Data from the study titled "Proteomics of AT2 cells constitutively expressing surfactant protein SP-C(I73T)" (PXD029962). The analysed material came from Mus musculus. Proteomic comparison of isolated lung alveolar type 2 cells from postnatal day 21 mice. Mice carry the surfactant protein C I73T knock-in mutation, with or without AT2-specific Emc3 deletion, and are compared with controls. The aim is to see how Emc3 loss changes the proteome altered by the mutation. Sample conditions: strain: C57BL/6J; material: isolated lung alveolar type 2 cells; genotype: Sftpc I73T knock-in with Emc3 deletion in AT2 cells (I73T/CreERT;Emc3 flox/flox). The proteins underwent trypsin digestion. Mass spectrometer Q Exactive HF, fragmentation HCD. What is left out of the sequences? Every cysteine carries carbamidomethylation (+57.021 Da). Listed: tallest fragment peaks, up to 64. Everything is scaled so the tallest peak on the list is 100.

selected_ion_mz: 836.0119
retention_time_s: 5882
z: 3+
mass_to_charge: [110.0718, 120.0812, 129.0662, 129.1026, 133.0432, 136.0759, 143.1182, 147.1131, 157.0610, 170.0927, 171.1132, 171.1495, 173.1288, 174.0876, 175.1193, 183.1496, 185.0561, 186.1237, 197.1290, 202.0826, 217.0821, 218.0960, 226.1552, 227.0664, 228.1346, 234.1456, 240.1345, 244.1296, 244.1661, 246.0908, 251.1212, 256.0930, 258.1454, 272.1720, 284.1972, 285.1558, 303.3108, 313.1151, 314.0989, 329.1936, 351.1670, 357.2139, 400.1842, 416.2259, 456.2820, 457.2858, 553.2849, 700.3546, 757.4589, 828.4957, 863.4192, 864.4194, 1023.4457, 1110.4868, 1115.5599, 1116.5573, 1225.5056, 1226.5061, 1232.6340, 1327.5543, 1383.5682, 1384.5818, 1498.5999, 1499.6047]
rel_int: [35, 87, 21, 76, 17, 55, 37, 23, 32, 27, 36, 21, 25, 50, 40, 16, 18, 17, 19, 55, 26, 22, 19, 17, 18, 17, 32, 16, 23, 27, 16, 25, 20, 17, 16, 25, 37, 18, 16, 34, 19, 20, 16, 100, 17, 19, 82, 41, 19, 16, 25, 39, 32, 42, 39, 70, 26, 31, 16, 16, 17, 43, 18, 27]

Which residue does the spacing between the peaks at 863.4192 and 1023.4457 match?
With a residue mass of 160.0306, cysteine (C) with carbamidomethylation matches the gap of 160.0265.

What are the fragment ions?
175.1193 y1 +R
272.1720 y2 +P
329.1936 y3 +G
416.2259 y4 +S
553.2849 y5 +H
700.3546 y6 +F
863.4192 y7 +Y
1023.4457 y8 +C
1110.4868 y9 +S
1225.5056 y10 +D
1383.5682 y12 +GT
1498.5999 y13 +D
202.0826 b2 +NS
185.0561 b2-NH3
313.1151 b3-H2O
314.0989 b3-NH3
174.0876 a2
143.1182 int. GL-CO
171.1132 int. GL
217.0821 int. SE
218.0960 int. NM-CO
228.1346 int. LN
246.0908 int. NM
285.1558 int. GLN
400.1842 int. DGLN
110.0718 immonium H
120.0812 immonium F
133.0432 immonium C(cam)
136.0759 immonium Y
1226.5061 y10 13C
1499.6047 y13 13C

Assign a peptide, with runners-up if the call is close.
NSEDGLNMFDGTDSCYFHSGPR (99%)